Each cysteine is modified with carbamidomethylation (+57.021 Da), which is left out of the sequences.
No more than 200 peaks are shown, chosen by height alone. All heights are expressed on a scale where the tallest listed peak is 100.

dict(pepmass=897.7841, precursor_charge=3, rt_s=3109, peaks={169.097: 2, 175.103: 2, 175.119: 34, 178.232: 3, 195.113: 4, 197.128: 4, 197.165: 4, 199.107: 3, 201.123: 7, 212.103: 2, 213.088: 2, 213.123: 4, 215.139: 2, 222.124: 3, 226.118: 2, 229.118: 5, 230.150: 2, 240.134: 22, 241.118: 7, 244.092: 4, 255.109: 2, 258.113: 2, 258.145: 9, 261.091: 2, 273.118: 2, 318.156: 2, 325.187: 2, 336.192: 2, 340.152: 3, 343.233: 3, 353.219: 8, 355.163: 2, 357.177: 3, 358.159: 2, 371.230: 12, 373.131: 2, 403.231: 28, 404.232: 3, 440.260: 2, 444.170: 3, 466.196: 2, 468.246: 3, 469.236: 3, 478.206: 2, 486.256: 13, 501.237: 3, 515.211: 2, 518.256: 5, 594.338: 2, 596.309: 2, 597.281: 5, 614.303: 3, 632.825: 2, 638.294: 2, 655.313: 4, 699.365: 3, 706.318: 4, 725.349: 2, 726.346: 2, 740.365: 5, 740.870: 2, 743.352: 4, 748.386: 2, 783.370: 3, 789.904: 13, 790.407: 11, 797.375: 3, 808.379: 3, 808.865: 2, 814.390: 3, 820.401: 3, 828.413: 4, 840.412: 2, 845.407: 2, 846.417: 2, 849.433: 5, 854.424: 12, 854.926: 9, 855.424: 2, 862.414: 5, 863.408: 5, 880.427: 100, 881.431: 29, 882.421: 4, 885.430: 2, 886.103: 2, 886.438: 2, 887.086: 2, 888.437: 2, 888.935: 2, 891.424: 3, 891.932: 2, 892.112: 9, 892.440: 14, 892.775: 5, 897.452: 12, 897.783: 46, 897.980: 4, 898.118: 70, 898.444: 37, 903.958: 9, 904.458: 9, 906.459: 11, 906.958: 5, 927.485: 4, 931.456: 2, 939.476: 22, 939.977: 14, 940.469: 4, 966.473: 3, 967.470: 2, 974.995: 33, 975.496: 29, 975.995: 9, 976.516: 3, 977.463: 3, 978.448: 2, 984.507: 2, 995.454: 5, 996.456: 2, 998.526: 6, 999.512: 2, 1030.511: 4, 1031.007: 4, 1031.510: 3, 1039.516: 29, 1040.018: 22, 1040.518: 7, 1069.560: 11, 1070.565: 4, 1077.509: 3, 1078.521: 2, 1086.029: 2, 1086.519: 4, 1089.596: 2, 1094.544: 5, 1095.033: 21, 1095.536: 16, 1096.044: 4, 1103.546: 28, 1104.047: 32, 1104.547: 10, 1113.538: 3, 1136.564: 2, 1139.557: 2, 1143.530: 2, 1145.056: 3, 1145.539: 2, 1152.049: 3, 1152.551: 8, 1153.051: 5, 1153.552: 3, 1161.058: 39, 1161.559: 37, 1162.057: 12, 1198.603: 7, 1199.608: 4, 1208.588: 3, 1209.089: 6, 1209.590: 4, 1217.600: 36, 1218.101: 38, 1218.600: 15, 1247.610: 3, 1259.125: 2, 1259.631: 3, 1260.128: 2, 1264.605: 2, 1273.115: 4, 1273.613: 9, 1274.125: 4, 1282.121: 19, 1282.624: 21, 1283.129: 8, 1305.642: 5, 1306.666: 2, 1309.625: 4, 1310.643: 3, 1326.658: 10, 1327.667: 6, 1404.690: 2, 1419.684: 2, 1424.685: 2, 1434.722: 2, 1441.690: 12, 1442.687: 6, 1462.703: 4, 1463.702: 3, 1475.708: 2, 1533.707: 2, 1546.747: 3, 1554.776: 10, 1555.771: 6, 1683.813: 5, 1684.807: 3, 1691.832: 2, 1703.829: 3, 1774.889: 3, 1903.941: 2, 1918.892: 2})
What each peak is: 175.119 [y1 +R]; 403.231 [y3 +LD]; 518.256 [y4 +D]; 655.313 [y5 +H]; 783.370 [y6 +Q]; 880.427 [y7 +P]; 995.454 [y8 +D]; 632.825 [y10(2+) +LR]; 740.365 [y12(2+) +SQ]; 789.904 [y13(2+) +V]; 854.424 [y14(2+) +E]; 903.958 [y15(2+) +V]; 939.476 [y16(2+) +A]; 974.995 [y17(2+) +A]; 1039.516 [y18(2+) +E]; 1103.546 [y19(2+) +Q]; 1161.058 [y20(2+) +D]; 1217.600 [y21(2+) +I]; 1282.121 [y22(2+) +E]; 258.145 [b2 +KE]; 371.230 [b3 +I]; 486.256 [b4 +D]; 743.352 [b6 +QE]; 814.390 [b7 +A]; 885.430 [b8 +A]; 984.507 [b9 +V]; 1113.538 [b10 +E]; 906.459 [b16(2+)]; 1145.056 [b20(2+)]; 273.118 [y2-NH3]; 638.294 [y5-NH3]; 862.414 [y7-H2O]; 1247.610 [y10-NH3]; 1462.703 [y12-NH3]; 1030.511 [y18-H2O(2+)]; 1094.544 [y19-H2O(2+)]; 1095.033 [y19-NH3(2+)]; 1152.049 [y20-H2O(2+)]; 1152.551 [y20-NH3(2+)]; 1208.588 [y21-H2O(2+)]; 1209.089 [y21-NH3(2+)]; 1273.115 [y22-H2O(2+)]; 1273.613 [y22-NH3(2+)]; 240.134 [b2-H2O]; 241.118 [b2-NH3]; 353.219 [b3-H2O]; 468.246 [b4-H2O]; 596.309 [b5-H2O]; 725.349 [b6-H2O]; 230.150 [a2]; 343.233 [a3]; 892.112 [precursor-NH3(3+)]; 897.783 [precursor(3+)]; 201.123 [int(ID-CO)]; 213.088 [int(DP)]; 226.118 [int(PQ)]; 229.118 [int(ID)]; 244.092 [int(DQ)]; 340.152 [int(EID-H2O)]; 357.177 [int(IDQ)]; 358.159 [int(EID)]; 444.170 [int(DQEA)]; 478.206 [int(DPQH)]; 706.318 [int(PQHDLD)]; 404.232 [y3 13C]; 740.870 [y12(2+) 13C]; 790.407 [y13(2+) 13C]; 854.926 [y14(2+) 13C]; 855.424 [y14(2+) 13C2]; 881.431 [y7 13C]; 886.438 [b8 13C]; 892.440 [precursor-NH3(3+) 13C]; 892.775 [precursor-NH3(3+) 13C2]; 898.118 [precursor(3+) 13C]; 898.444 [precursor(3+) 13C2]; 904.458 [y15(2+) 13C]; 906.958 [b16(2+) 13C]; 939.977 [y16(2+) 13C]; 975.496 [y17(2+) 13C]; 975.995 [y17(2+) 13C2]; 996.456 [y8 13C]; 1031.007 [y18-H2O(2+) 13C]; 1031.510 [y18-H2O(2+) 13C2]; 1040.018 [y18(2+) 13C]; 1040.518 [y18(2+) 13C2]; 1095.536 [y19-NH3(2+) 13C]; 1096.044 [y19-NH3(2+) 13C2]; 1104.047 [y19(2+) 13C]; 1104.547 [y19(2+) 13C2]; 1153.051 [y20-NH3(2+) 13C]; 1153.552 [y20-NH3(2+) 13C2]; 1161.559 [y20(2+) 13C]; 1162.057 [y20(2+) 13C2]; 1209.590 [y21-NH3(2+) 13C]; 1218.101 [y21(2+) 13C]; 1218.600 [y21(2+) 13C2]; 1274.125 [y22-NH3(2+) 13C]; 1282.624 [y22(2+) 13C]; 1283.129 [y22(2+) 13C2]; 1463.702 [y12-NH3 13C]
Peptide call: KEIDQEAAVEVSQLRDPQHDLDR (confident)
Modifications: none
Formula: C112H183N35O42
Precursor mass error: +1.7 ppm
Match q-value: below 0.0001
Source protein: Cytochrome b-c1 complex subunit Rieske, mitochondrial (Uqcrfs1, Q9CR68)
Position in protein: 182-204
Protein's organism: Mus musculus

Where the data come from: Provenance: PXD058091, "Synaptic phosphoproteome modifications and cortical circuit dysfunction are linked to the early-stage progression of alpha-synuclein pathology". Sample: Mus musculus. Sample conditions: strain: C57; material: sensorimotor cortex homogenate; treatment: alpha-synuclein preformed fibrils; time: 3 months post-injection; extract: phosphopeptide enrichment (PolyMAC). Cleaved with trypsin. Data were collected with HCD fragmentation on Orbitrap Fusion Lumos.